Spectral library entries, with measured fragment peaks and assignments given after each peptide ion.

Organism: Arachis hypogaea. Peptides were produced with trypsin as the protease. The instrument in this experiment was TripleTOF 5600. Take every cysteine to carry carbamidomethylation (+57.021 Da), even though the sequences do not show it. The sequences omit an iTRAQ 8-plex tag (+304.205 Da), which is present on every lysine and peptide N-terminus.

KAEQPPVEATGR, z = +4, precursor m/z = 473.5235
110.067 200
141.092 188
143.096 167
145.104 166
147.106 165
153.102 322
158.087 155
159.096 143
169.127 172
173.088 155
175.117 265 y1
201.081 143
201.178 555
203.180 220
215.113 200 y2-NH3
219.187 245
221.191 131
232.139 120 y2
305.213 233 tag ion
316.160 111 y3-NH3
322.229 144
323.209 108
326.167 177
329.139 109
333.186 164 y3
362.220 120
365.197 123 y7++
404.213 257
404.228 542 y4
404.768 370
404.788 124
451.317 188
469.308 144 b3++
476.267 191
476.287 145
515.253 155 y5-H2O
516.247 132 y5-NH3
519.325 343
524.815 109 b4-NH3++
532.813 111
533.270 869 y5
534.254 156
534.294 111
547.320 131
630.339 132
632.325 154
632.338 122 y6
632.356 144
633.331 164
633.385 142
650.417 109
729.392 880 y7
729.426 209
737.497 999
780.526 131
809.559 189
826.443 414 y8
826.446 375
909.586 242 a3
937.577 700 b3
954.619 277
1065.630 667
1065.664 542 b4
1143.569 109
Confidence: 99%